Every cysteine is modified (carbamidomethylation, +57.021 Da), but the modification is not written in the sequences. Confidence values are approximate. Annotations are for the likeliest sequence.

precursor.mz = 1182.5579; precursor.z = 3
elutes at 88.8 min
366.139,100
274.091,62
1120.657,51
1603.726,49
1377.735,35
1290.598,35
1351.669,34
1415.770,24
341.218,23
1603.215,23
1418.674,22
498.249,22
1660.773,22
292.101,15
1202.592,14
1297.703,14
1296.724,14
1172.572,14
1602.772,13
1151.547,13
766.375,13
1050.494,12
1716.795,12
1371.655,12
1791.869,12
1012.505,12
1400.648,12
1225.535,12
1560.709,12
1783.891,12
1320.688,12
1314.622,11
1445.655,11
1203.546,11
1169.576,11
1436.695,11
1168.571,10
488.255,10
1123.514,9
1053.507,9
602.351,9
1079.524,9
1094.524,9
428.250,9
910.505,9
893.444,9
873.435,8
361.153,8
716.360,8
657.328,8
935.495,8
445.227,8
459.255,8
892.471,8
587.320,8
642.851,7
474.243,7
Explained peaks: 341.218: b3; 428.250: b4; 488.255: y4; 587.320: y5; 657.328: b6; 716.360: y6; 766.375: y14++; 1203.546: y11; 1290.598: y12; 1371.655: y24++; 1400.648: y13-H2O; 1418.674: y13; 1603.215: y28++; 1603.726: y28++ M+1
Proposed peptide: VQLSNDFDEYIM[Oxidation]AIEQ[Deamidated]TIKSGSDEVQ[Deamidated]VGQQR [low]; or VQLSN[Deamidated]DFDEYIM[Oxidation]AIEQTIKSGSDEVQ[Deamidated]VGQQR [very low]
The site of the modification is ambiguous.
Observed mass: 3544.652 Da

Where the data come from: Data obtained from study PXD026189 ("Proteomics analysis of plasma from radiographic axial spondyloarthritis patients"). Sample origin: Homo sapiens. Plasma proteomics of biologic-naive axial spondyloarthritis patients before and during treatment with the TNF inhibitor adalimumab, sampled at baseline, day 3-5, week 2 and week 14. Patients were classified as responders or non-responders by ASAS20 at week 14 to find markers of treatment effect and response. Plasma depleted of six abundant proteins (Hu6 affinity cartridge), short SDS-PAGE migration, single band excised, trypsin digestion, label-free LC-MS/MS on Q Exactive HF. Sample conditions: material: depleted plasma; treatment: adalimumab; clinical group: axial spondyloarthritis, non-responder. Proteolysis was carried out with trypsin. The mass spectrometer used for acquisition was Q Exactive HF.